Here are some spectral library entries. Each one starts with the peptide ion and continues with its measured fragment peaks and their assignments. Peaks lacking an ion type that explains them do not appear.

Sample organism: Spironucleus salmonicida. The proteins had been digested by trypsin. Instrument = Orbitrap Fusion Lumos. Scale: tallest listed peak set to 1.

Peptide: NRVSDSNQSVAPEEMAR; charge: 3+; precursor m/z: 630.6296
> 271.151,0.05 <b2>
> 366.670,0.20 <y6^2>
> 377.195,0.05 <y3>
> 378.173,0.04 <b7-H2O^2>
> 485.719,0.21 <b9-H2O^2>
> 494.725,0.07 <b9^2>
> 506.237,0.05 <y4>
> 572.277,0.24 <b5>
> 635.279,0.05 <y5>
> 659.307,0.08 <b6>
> 732.332,1.00 <y6>
> 773.354,0.24 <b7>
> 785.362,0.05 <y7-H2O>
> 803.369,0.71 <y7>
> 902.436,0.25 <y8>
> 970.433,0.21 <b9-H2O>
> 988.441,0.19 <b9>
> 989.470,0.29 <y9>
> 1158.550,0.06 <b11>
How sure: 0.99